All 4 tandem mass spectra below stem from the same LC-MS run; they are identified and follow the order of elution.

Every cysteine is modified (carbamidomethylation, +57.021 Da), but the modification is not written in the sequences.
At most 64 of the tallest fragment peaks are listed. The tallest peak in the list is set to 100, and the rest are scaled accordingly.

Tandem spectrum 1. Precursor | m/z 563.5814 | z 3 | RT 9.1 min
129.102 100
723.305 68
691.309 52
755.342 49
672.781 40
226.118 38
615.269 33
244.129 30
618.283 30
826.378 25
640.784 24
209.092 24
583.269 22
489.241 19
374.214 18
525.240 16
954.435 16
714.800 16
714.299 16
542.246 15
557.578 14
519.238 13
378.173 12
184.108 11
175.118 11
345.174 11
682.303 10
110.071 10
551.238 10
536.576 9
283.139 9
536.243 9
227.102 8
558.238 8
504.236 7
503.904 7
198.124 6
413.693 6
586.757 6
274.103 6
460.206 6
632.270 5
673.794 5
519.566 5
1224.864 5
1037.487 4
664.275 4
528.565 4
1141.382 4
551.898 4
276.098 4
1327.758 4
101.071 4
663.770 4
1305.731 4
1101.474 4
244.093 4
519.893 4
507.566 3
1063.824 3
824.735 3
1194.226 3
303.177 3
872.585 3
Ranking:
  DKTDGAM(ox)QAHEDAQR, 99%
Modifications: oxidation on M7
Molecular formula: C65H105N23O28S
Annotated peaks: 723.305 (y13++); 691.309 (y13-CH4SO++); 755.342 (y6); 672.781 (y12++); 226.118 (b2-H2O); 615.269 (y11++); 244.129 (b2); 618.283 (y5); 826.378 (y7); 640.784 (y12-CH4SO++); 583.269 (y11-CH4SO++); 489.241 (y4); 374.214 (y3); 525.240 (y14+++); 954.435 (y8); 714.800 (y13-NH3++); 714.299 (y13-H2O++); 542.246 (precursor-CH4SO+++); 557.578 (precursor-H2O+++); 519.238 (y9-CH4SO++); 378.173 (y6++); 175.118 (y1); 345.174 (b3); 110.071 (immonium H); 551.238 (y9++); 227.102 (b2-NH3); 413.693 (y7++); 586.757 (y10++); 274.103 (TDG internal); 460.206 (b4); 664.275 (y12-NH3++); 276.098 (M(ox)Q internal); 101.071 (immonium Q); 663.770 (y12-H2O++); 1101.474 (y9); 244.093 (DGA internal); 303.177 (y2)

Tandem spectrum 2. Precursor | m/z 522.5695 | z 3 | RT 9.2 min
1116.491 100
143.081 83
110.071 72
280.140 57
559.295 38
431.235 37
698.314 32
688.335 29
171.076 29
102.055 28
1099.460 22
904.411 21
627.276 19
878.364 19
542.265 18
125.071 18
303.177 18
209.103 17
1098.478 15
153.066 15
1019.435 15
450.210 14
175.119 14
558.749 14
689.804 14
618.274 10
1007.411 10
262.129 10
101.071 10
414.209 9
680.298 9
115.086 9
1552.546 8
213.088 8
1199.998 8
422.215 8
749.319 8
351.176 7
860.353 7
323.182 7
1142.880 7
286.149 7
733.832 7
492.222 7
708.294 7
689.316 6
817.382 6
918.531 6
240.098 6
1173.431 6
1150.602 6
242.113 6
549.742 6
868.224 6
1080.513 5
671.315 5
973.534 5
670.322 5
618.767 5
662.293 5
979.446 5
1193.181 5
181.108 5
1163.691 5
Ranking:
  (ac)-GAAAHPDSEEQQQR, 99%
Modifications: acetylation on the N-terminus
Molecular formula: C62H96N22O26
Annotated peaks: 1116.491 (y9); 143.081 (a2); 110.071 (immonium H); 280.140 (AAH internal); 559.295 (y4); 431.235 (y3); 698.314 (y12++); 688.335 (y5); 171.076 (b2); 102.055 (immonium E); 1099.460 (y9-NH3); 904.411 (y7); 627.276 (y10++); 878.364 (b9); 542.265 (y4-NH3); 303.177 (y2); 209.103 (AH internal); 1098.478 (y9-H2O); 153.066 (b2-H2O); 1019.435 (y8); 450.210 (b5); 175.119 (y1); 558.749 (y9++); 689.804 (y12-NH3++); 618.274 (y10-H2O++); 1007.411 (b10); 101.071 (immonium Q); 414.209 (y3-NH3); 213.088 (PD internal); 422.215 (a5); 749.319 (b8); 351.176 (AAAH internal); 860.353 (b9-H2O); 286.149 (y2-NH3); 733.832 (y13++); 689.316 (y12-H2O++); 817.382 (y6); 242.113 (b3); 549.742 (y9-H2O++); 671.315 (y5-NH3); 670.322 (y5-H2O); 618.767 (y10-NH3++); 662.293 (b7); 181.108 (AH-CO internal)

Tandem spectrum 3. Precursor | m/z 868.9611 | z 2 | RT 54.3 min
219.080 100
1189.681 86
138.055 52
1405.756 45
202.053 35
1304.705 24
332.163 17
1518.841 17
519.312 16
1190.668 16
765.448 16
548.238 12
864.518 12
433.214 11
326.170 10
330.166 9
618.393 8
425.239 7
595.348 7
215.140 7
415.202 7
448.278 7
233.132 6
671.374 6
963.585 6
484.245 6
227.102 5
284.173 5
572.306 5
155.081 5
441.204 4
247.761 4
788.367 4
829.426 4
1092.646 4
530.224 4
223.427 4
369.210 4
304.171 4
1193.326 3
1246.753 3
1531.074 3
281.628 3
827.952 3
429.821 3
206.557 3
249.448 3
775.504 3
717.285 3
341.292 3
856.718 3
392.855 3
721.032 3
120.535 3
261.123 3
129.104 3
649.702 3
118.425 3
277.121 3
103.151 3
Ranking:
  AM(ox)ITDPEVVFVASLTK, 99%
Modifications: oxidation on M2
Molecular formula: C78H129N17O25S
Annotated peaks: 219.080 (b2); 1189.681 (y11); 1405.756 (y13); 1304.705 (y12); 332.163 (b3); 1518.841 (y14); 519.312 (y5); 765.448 (y7); 548.238 (b5); 864.518 (y8); 433.214 (b4); 326.170 (PEV internal); 330.166 (ITD internal); 425.239 (PEVV internal); 595.348 (y11++); 215.140 (IT internal); 415.202 (b4-H2O); 448.278 (y4); 671.374 (PEVVFV internal); 963.585 (y9); 227.102 (PE internal); 572.306 (PEVVF internal); 155.081 (b2-CH4SO); 530.224 (b5-H2O); 304.171 (a3); 129.104 (y1-H2O)

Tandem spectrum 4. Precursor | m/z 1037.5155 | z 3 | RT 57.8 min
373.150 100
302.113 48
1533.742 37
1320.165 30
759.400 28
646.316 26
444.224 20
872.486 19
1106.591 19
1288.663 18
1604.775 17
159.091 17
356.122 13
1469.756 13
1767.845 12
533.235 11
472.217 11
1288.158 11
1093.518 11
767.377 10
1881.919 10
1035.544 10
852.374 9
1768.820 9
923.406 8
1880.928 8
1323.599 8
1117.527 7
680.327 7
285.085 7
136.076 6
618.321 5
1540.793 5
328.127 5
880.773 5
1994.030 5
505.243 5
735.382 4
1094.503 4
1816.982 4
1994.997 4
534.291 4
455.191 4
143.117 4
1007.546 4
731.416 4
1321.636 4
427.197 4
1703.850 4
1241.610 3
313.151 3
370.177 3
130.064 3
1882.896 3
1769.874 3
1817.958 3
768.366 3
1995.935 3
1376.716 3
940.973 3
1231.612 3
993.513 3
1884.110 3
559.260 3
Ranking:
  WDAVPGASGYLILYAPLTEGLAGDEKEM(ox)K, 90%
Modifications: oxidation on M28
Molecular formula: C141H216N32O45S
Annotated peaks: 373.150 (b3); 302.113 (b2); 1533.742 (y14); 1320.165 (y25++); 444.224 (a4); 1288.663 (y25-CH4SO++ isotope); 1604.775 (y15); 159.091 (immonium W); 1767.845 (y16); 533.235 (PGASGY internal); 472.217 (b4); 1288.158 (y25-CH4SO++); 1093.518 (y10); 767.377 (y14++); 1881.919 (y17 isotope); 852.374 (y7); 923.406 (y8); 1880.928 (y17); 1323.599 (y12); 1117.527 (b11); 680.327 (y5); 136.076 (immonium Y); 1703.850 (y16-CH4SO); 313.151 (PGAS internal); 940.973 (y17++)

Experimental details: Sample species: Homo sapiens. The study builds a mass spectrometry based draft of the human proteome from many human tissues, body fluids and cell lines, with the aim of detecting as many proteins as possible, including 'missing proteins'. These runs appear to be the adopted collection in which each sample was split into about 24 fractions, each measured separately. Protease for the digest: trypsin. The method of fragmentation was HCD.